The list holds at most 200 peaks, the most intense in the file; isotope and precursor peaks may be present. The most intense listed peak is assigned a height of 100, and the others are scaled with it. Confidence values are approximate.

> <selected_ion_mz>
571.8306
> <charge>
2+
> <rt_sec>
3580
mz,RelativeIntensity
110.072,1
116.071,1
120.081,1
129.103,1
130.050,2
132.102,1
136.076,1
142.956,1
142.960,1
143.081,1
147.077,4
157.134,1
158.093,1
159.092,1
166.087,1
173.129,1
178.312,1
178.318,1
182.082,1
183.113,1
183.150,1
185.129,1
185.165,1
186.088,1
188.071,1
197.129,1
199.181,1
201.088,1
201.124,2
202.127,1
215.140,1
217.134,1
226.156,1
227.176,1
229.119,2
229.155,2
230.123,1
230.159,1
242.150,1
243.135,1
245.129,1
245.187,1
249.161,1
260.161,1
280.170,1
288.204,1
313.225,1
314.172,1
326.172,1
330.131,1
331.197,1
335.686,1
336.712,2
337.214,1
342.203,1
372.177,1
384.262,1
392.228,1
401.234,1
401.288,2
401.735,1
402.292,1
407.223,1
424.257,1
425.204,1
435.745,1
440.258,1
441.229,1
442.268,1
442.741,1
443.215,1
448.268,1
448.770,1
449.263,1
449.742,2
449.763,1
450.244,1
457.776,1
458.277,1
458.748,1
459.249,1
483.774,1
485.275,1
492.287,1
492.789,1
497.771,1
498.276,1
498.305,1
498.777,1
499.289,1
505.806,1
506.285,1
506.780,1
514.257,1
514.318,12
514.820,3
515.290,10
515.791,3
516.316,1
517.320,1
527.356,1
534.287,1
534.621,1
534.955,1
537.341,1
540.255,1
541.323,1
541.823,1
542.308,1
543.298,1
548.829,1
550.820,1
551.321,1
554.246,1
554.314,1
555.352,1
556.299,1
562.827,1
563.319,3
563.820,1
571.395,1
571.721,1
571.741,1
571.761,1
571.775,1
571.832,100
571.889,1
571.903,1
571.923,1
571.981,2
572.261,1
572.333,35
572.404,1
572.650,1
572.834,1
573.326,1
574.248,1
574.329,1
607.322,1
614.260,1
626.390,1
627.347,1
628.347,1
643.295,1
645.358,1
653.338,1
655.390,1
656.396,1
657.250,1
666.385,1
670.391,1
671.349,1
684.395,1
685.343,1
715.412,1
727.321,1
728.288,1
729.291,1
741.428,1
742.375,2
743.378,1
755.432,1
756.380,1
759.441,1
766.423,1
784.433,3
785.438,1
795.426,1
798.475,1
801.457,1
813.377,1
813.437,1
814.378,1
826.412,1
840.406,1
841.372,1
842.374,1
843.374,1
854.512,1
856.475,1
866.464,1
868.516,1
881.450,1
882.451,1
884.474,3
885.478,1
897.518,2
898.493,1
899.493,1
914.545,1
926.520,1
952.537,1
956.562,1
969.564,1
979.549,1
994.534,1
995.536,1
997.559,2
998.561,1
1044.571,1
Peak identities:
- y1, 132.102
- a2, 201.124
- a2 M+1, 202.127
- int IE-CO, 215.140
- y2-H2O, 227.176
- b2, 229.119
- b2 M+1, 230.123
- int IE, 243.135
- y2, 245.187
- y5++, 336.712
- y5++ M+1, 337.214
- b3, 342.203
- y3-NH3, 384.262
- y6-H2O++, 392.228
- y6++, 401.234
- y3, 401.288
- y6++ M+1, 401.735
- y3 M+1, 402.292
- b7-NH3++, 441.229
- y7-NH3++, 449.263
- b7++, 449.742
- y7-NH3++ M+1, 449.763
- b7++ M+1, 450.244
- y7++, 457.776
- y7++ M+1, 458.277
- b8-NH3++, 497.771
- y4-H2O, 498.305
- y4-NH3, 499.289
- y8-NH3++, 505.806
- b8++, 506.285
- y8++, 514.318
- y8++ M+1, 514.820
- y4, 516.316
- y4 M+1, 517.320
- int RDRL, 541.323
- prec-H2O++, 562.827
- prec-NH3++, 563.319
- prec-NH3++ M+1, 563.820
- prec++, 571.832
- b5, 627.347
- b5 M+1, 628.347
- y5-NH3, 655.390
- y5-NH3 M+1, 656.396
- b6, 742.375
- b6 M+1, 743.378
- y6-NH3, 784.433
- y6-NH3 M+1, 785.438
- y6, 801.457
- b7-NH3, 881.450
- b7-NH3 M+1, 882.451
- y7-NH3, 897.518
- y7, 914.545
- b8-NH3, 994.534
- b8-NH3 M+1, 995.536
Putative peptide: DLIERDRLL, probability 0.99
Modifications: none
Chemical formula: C49H87N15O16
Calculated mass: 1141.6455 Da
Error: +1.0 ppm
Matched intensity: 60%
Bond coverage: 8 of 8
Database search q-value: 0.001

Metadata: Sample: Homo sapiens. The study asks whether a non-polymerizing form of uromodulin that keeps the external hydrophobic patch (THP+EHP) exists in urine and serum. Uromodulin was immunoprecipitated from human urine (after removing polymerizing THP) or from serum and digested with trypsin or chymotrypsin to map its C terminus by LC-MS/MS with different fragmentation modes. Sample conditions: method: Orbitrap Fusion Lumos, chymotrypsin digest, EThcD. Protein cleavage by chymotrypsin. Precursor fragmentation: HCD.